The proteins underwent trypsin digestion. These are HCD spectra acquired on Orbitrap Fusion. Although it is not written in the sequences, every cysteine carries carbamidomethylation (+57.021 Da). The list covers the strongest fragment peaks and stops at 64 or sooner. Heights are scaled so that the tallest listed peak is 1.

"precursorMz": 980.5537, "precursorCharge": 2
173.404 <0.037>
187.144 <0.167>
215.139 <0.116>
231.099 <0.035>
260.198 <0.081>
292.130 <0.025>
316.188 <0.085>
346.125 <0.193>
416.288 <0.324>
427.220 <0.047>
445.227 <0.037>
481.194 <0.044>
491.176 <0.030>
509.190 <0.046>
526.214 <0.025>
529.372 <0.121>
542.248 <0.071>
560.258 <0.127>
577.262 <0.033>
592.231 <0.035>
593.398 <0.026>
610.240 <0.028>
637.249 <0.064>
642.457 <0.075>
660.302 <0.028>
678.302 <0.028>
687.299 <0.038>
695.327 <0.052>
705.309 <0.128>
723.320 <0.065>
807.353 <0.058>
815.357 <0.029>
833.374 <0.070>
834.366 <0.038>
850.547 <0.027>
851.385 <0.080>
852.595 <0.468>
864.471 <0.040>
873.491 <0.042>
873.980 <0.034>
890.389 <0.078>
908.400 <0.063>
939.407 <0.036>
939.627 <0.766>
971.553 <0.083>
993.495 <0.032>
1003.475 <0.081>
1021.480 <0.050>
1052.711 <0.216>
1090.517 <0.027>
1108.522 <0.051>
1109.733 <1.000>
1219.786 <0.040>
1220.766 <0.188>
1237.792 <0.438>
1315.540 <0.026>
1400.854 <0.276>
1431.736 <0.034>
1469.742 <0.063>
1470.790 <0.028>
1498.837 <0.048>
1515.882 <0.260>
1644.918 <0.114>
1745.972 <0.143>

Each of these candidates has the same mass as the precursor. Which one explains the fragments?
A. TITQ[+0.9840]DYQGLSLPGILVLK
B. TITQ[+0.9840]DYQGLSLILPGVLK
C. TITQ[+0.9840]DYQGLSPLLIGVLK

C

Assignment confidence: 99%
Fragment annotation: 187.144 = a2; 215.139 = b2; 231.099 = int. TQ[+0.9840]; 260.198 = y2; 292.130 = int. YQ; 316.188 = b3; 346.125 = int. TQ[+0.9840]D; 416.288 = y4; 427.220 = b4-18; 445.227 = b4; 509.190 = int. TQ[+0.9840]DY; 529.372 = y5; 542.248 = b5-18; 560.258 = b5; 642.457 = y6; 695.327 = a6; 705.309 = b6-18; 723.320 = b6; 833.374 = b7-18; 851.385 = b7; 852.595 = y8; 873.491 = y16^2; 890.389 = b8-18; 908.400 = b8; 939.627 = y9; 971.553 = precursor-18^2; 993.495 = a9; 1003.475 = b9-18; 1021.480 = b9; 1052.711 = y10; 1090.517 = b10-18; 1108.522 = b10; 1109.733 = y11; 1219.786 = y12-18; 1220.766 = y12-17; 1237.792 = y12; 1400.854 = y13; 1431.736 = b13; 1515.882 = y14; 1644.918 = y15; 1745.972 = y16